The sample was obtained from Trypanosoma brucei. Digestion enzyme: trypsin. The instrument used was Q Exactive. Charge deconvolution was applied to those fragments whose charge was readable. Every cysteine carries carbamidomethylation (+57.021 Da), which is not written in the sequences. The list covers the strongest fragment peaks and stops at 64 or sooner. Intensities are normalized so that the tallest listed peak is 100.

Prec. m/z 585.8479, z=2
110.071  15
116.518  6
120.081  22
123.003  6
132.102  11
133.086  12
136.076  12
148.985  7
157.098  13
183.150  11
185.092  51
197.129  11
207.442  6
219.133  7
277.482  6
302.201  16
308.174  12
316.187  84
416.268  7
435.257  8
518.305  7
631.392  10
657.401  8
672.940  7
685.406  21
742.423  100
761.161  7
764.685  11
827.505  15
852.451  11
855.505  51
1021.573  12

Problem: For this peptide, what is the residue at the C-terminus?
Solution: L/I, leucine or isoleucine.

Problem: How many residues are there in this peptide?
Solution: Peptide length = 11 residues.

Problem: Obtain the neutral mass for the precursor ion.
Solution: 1169.681 Da, from (m/z − 1.00728) × 2.

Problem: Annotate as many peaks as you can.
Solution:
| m/z | ion |
|---|---|
| 132.102 | y1 +L |
| 219.133 | y2 +S |
| 316.187 | y3 +P |
| 435.257 | b4 |
| 685.406 | b6 +LH |
| 742.423 | b7 +G |
| 855.505 | b8 +L |
| 1021.573 | b10-H2O |
| 197.129 | a2 |
| 157.098 | PS-CO internal |
| 185.092 | PS internal |
| 518.305 | PILHG internal |
| 631.392 | PILHGL internal |
| 110.071 | immonium H |

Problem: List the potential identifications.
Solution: [-17.0265]-QIPILHGLPSL
Confidence in the match: very high
Alternative assignments: none found

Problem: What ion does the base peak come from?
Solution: The ion observed at m/z 742.423 is b7. It represents the first 7 residues (QIPILHG), charge 1+.

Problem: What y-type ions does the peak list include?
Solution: y1, y2 and y3.